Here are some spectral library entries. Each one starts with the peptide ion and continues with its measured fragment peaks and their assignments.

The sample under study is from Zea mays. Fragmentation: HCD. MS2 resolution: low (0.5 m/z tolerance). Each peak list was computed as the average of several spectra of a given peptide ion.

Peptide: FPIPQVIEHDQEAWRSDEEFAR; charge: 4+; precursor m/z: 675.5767
136.22 22
159.13 20 imm(W)
175.17 36 y1
183.23 124
198.22 27
211.23 37
217.16 102 a2
226.20 151
227.18 20
245.20 148 b2
246.16 23
325.25 91
326.22 25
358.30 31 b3
393.34 30 y3
410.35 19
438.39 26
480.99 23
522.34 21 y4
582.32 32
586.69 170
592.91 59
611.45 23
629.75 21
633.83 51
634.51 22
651.51 80 y5
652.57 62
666.61 26
694.44 27
698.67 27 y11(2+)
706.75 96 y17(3+)
743.50 147
744.26 32
749.25 47
753.69 24
762.64 162 y12(2+)
763.64 33
770.00 94 b19(3+)
770.72 36
775.80 43
781.82 999 y19(3+)
819.67 192
820.59 87
833.69 36
846.65 20
853.54 24 y7
888.70 192 y14(2+)
889.62 44
944.31 38
953.21 208 y15(2+)
954.18 58
1009.78 287 y16(2+) or y8
1010.59 65
1011.23 22
1050.79 22
1059.30 300 y17(2+)
1060.21 103
1090.64 29
1114.46 27
1123.35 56 y18(2+)
1124.24 21
1171.85 51 y19(2+)
1172.72 21
Assignment confidence: confident, 99%

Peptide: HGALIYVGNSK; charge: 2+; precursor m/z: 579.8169
129.58 450
136.04 208 imm(Y)
147.19 363 y1
167.12 214 a2
181.13 146
185.20 151
195.17 999 b2
199.22 120
209.19 210
213.17 121
216.22 139 y2-H2O
233.24 277
234.24 436 y2
235.19 101
242.24 173
248.23 425 b3-H2O
261.21 247
262.21 269
263.19 98
266.15 603 b3
331.24 125 y3-NH3
348.30 173 y3
351.32 162 a4
355.26 141
361.26 234 b4-H2O
370.28 133
379.31 554 b4
388.28 174 y4-NH3
405.31 669 y4
406.32 108 y4 M+1
421.26 222
433.25 103
434.26 141
460.38 203
461.31 103
464.38 169 a5
487.33 97 y5-NH3
492.39 640 b5
493.36 152 b5 M+1
504.38 431 y5
559.41 128
571.02 463 parent-H2O(2+)
585.41 113
630.47 339
631.46 175
655.45 475 b6
656.46 138 b6 M+1
667.48 542 y6
668.45 129 y6 M+1
701.51 199
702.46 118
754.54 238 b7
780.57 363 y7
781.60 104 y7 M+1
784.59 154
802.60 113
811.55 165 b8
893.59 277 y8
897.58 125 a9
898.65 119
964.61 319 y9
965.62 104 y9 M+1
1021.68 693 y10
1022.65 259 y10 M+1
Assignment confidence: confident, 99%

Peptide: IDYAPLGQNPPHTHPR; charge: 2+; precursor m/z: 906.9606
129.20 148
136.13 366 imm(Y)
141.05 114
169.05 180
175.17 184 y1
204.16 127
211.22 122 b2-H2O
229.17 125 b2
272.22 350 y2
392.35 226 b3 or y3-NH3
396.35 119
461.35 112
471.12 119
510.30 242 y4
532.20 112
536.66 129
537.53 109
546.91 128
570.63 189
581.01 143
585.39 141
601.44 133
602.24 142
604.41 286
605.50 105
610.35 99
660.30 115
666.98 197
668.07 250
676.12 429 y12(2+)
725.44 121
744.48 152 y6
759.55 108
760.45 174
771.20 135
788.72 119
792.87 126
811.39 134
824.59 225
840.42 101 b8-H2O
841.50 999 y7
842.54 715
843.52 364
850.65 158 y15(2+)
858.33 123
859.42 123
864.50 220
889.52 171
898.76 99
955.57 206 y8
956.63 116 y8 M+1
1008.57 148
1072.66 101
1140.63 154 y10
1141.63 110 y10 M+1
1166.55 141 b11
1173.41 117
1237.69 133
1253.68 109 y11
1334.69 240
1335.80 278
1336.71 184
1350.77 301 y12
1351.80 384
Assignment confidence: confident, 99%